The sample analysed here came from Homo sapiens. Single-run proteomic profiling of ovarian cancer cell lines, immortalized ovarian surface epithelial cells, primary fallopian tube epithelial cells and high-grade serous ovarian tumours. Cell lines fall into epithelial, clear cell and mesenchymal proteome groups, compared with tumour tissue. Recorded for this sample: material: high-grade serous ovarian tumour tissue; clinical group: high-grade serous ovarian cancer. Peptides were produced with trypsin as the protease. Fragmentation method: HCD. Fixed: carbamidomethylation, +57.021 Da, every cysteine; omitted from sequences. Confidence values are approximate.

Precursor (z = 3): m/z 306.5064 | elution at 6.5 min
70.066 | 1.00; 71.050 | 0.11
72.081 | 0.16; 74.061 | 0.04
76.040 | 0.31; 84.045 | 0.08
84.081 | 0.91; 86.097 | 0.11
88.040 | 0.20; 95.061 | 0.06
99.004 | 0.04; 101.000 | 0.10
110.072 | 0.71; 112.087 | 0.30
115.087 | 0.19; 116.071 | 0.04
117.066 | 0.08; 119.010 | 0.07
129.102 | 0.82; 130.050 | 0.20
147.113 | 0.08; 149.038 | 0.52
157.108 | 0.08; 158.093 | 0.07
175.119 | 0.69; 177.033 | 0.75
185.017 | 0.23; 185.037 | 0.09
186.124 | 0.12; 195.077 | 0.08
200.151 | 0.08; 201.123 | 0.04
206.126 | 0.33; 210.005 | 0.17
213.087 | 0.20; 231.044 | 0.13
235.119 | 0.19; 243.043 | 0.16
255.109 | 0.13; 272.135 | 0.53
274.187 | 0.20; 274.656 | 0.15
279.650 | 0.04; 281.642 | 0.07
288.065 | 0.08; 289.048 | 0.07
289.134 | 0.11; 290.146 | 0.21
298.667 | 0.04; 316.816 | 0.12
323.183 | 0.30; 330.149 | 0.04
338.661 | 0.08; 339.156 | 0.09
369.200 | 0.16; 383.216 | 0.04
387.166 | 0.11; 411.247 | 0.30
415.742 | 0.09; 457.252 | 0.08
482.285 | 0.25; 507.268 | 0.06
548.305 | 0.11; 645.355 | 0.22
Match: SGKPHHVR [confident]
Molecular formula: C39H64N16O10
Monoisotopic mass: 916.4991 Da
Error: -1.9 ppm
Explained intensity: 44%
Order not fixed by the main ion series: G2-K3
Labelled peaks:
70.066 | 1.00 <imm. P>; 71.050 | 0.11 <?>
72.081 | 0.16 <imm. V>; 74.061 | 0.04 <?>
76.040 | 0.31 <?>; 84.045 | 0.08 <?>
84.081 | 0.91 <imm. K-NH3>; 86.097 | 0.11 <?>
88.040 | 0.20 <?>; 95.061 | 0.06 <?>
99.004 | 0.04 <?>; 101.000 | 0.10 <?>
110.072 | 0.71 <imm. H>; 112.087 | 0.30 <imm. R-NH3>
115.087 | 0.19 <?>; 116.071 | 0.04 <?>
117.066 | 0.08 <a2>; 119.010 | 0.07 <?>
129.102 | 0.82 <?>; 130.050 | 0.20 <?>
147.113 | 0.08 <?>; 149.038 | 0.52 <?>
157.108 | 0.08 <y1-H2O>; 158.093 | 0.07 <y1-NH3>
175.119 | 0.69 <y1>; 177.033 | 0.75 <?>
185.017 | 0.23 <?>; 185.037 | 0.09 <?>
186.124 | 0.12 <?>; 195.077 | 0.08 <?>
200.151 | 0.08 <?>; 201.123 | 0.04 <?>
206.126 | 0.33 <y3 2+>; 210.005 | 0.17 <?>
213.087 | 0.20 <?>; 231.044 | 0.13 <?>
235.119 | 0.19 <?>; 243.043 | 0.16 <?>
255.109 | 0.13 <?>; 272.135 | 0.53 <?>
274.187 | 0.20 <y2>; 274.656 | 0.15 <y4 2+>
279.650 | 0.04 <?>; 281.642 | 0.07 <?>
288.065 | 0.08 <?>; 289.048 | 0.07 <?>
289.134 | 0.11 <?>; 290.146 | 0.21 <?>
298.667 | 0.04 <?>; 316.816 | 0.12 <?>
323.183 | 0.30 <y5 2+>; 330.149 | 0.04 <?>
338.661 | 0.08 <?>; 339.156 | 0.09 <?>
369.200 | 0.16 <?>; 383.216 | 0.04 <?>
387.166 | 0.11 <?>; 411.247 | 0.30 <y3>
415.742 | 0.09 <y7 2+>; 457.252 | 0.08 <?>
482.285 | 0.25 <?>; 507.268 | 0.06 <b5>
548.305 | 0.11 <y4>; 645.355 | 0.22 <y5>